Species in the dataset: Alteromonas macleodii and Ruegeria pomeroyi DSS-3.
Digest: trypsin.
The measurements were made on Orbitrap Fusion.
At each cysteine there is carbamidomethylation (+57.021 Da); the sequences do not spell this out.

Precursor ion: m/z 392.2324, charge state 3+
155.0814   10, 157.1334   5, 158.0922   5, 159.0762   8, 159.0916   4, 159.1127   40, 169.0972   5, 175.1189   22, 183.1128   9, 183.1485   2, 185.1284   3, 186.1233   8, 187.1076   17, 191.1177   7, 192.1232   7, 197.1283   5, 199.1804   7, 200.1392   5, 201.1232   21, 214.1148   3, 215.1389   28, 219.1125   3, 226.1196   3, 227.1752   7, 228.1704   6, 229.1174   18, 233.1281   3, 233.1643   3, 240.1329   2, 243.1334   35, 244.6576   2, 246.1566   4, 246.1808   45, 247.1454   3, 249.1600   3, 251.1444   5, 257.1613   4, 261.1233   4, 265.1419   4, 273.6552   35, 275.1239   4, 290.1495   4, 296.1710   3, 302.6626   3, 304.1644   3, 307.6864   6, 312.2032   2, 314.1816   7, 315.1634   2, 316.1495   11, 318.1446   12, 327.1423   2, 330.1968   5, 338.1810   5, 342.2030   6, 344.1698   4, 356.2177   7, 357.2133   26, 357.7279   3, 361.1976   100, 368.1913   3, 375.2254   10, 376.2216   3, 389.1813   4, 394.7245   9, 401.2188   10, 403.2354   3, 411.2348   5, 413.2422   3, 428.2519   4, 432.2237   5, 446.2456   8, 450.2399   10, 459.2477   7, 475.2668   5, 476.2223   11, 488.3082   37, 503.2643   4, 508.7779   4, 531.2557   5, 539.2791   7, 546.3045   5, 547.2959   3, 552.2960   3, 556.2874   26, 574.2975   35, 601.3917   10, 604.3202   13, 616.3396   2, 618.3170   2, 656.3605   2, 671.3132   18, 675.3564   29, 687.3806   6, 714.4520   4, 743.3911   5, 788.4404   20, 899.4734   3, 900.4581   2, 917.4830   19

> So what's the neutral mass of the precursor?
First m/z − 1.00728, then × 3: 1173.675 Da.

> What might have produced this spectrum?
AGKGPYILEVK
Probability correct: 98%

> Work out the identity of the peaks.
246.1808 is y2; 375.2254 is y3; 488.3082 is y4; 244.6576 is y4^2; 601.3917 is y5; 257.1613 is b3; 314.1816 is b4; 411.2348 is b5; 574.2975 is b6; 687.3806 is b7; 228.1704 is y2-H2O; 357.2133 is y3-H2O; 240.1329 is b3-NH3; 296.1710 is b4-H2O; 556.2874 is b6-H2O; 546.3045 is a6; 318.1446 is internal GPY; 342.2030 is internal LEV; 356.2177 is internal ILE
Likely also present: ASVELAKDWR (3+), giving 159.0762 is b2; 175.1189 is y1; 361.1976 is y2; 476.2223 is y3; 604.3202 is y4; 675.3564 is y5; 788.4404 is y6; 917.4830 is y7